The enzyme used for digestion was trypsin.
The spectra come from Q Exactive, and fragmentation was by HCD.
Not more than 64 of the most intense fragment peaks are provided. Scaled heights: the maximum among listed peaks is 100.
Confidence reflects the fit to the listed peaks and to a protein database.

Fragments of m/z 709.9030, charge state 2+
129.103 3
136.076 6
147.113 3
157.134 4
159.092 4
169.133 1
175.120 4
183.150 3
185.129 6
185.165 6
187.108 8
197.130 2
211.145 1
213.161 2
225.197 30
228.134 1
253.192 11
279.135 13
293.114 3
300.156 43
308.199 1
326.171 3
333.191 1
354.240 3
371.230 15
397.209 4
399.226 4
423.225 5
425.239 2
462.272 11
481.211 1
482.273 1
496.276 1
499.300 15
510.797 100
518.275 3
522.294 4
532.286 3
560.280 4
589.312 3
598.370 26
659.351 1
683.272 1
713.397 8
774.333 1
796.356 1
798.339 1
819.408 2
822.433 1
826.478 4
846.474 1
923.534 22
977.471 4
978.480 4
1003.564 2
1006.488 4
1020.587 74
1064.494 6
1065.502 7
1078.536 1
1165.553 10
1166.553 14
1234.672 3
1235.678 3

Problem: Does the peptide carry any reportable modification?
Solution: No, nothing to report.

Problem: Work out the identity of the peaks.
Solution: 510.797 = y9(2+) | 1020.587 = y9 | 300.156 = b3 | 598.370 = y5 | 923.534 = y8 | 371.230 = a4 | 499.300 = y4 | 462.272 = y8(2+) | 713.397 = y6 | 185.129 = b2 | 423.225 = internal PPLD | 522.294 = internal PPLDV | 175.120 = y1 | 826.478 = y7 | 399.226 = b4 | 157.134 = a2 | 183.150 = internal PL-28 | 326.171 = internal PLD | 425.239 = internal PLDV | 1003.564 = y9-17 | 197.130 = internal VP | 211.145 = internal PL | 496.276 = b5 | 228.134 = internal VQ | 308.199 = internal PPL | 482.273 = y4-17 | 169.133 = internal VP-28

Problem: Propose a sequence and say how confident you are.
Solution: IADVPPLDVPVQR 99%

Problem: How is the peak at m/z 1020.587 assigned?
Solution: Ion y9 is the peak at m/z 1020.587: the last 9 residues (PPLDVPVQR), charge 1+.

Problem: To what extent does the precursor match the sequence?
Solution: Calculated m/z 709.9037 implies an error of -1.0 ppm.

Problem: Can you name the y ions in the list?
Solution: y1, y4, y5, y6, y7, y8 and y9.

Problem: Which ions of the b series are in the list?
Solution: b2, b3, b4 and b5.